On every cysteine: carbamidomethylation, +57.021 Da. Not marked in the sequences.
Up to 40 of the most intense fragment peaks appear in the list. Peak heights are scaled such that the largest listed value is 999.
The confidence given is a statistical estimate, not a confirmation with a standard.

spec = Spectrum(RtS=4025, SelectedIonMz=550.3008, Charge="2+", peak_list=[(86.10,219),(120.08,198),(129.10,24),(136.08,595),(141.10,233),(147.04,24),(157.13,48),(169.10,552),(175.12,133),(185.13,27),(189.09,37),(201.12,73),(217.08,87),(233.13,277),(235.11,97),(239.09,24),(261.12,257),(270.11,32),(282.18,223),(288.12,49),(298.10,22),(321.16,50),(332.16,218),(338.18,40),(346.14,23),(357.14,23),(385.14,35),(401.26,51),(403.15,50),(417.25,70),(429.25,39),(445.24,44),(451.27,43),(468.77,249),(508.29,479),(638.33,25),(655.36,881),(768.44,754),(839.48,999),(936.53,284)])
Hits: {"YPALFGLYR": 0.99}
PTMs: none
Chemical formula: C55H78N12O12
Monoisotopic mass: 1098.5862 Da
Intensity explained: 91%
Bonds covered: 8 of 8
Measured neutral mass: 1098.587 Da
Specificity: one end was not made by the enzyme
Residues whose order the peaks leave open: none
Peak assignments: 839.48 is y7, 655.36 is y5, 768.44 is y6, 136.08 is imm(Y), 169.10 is internal PA, 508.29 is y4, 936.53 is y8, 233.13 is a2, 261.12 is b2, 468.77 is y8++, 141.10 is internal PA-CO, 282.18 is internal PAL, 86.10 is imm(L/I), 332.16 is b3, 120.08 is imm(F), 175.12 is y1, 417.25 is a4, 321.16 is y2-NH3, 157.13 is internal AL-CO, 445.24 is b4, 451.27 is y3, 338.18 is y2, 429.25 is internal PALF, 185.13 is internal AL, 638.33 is y5-NH3

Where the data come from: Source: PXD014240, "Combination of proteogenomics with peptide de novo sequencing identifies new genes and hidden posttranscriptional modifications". Species: Sordaria macrospora. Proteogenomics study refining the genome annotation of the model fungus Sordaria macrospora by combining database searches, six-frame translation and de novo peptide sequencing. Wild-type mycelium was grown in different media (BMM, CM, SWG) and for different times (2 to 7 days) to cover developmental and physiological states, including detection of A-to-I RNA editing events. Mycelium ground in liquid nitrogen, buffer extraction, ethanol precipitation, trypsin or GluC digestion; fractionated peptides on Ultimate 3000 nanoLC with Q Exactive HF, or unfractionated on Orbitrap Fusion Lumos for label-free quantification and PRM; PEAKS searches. Recorded for this sample: strain: R19027 (wild type); genotype: wild type; genome: PRJNA391581; material: mycelium; time: 7 days; medium: BMM liquid medium; method: trypsin digestion, pH 8. The proteins underwent trypsin digestion.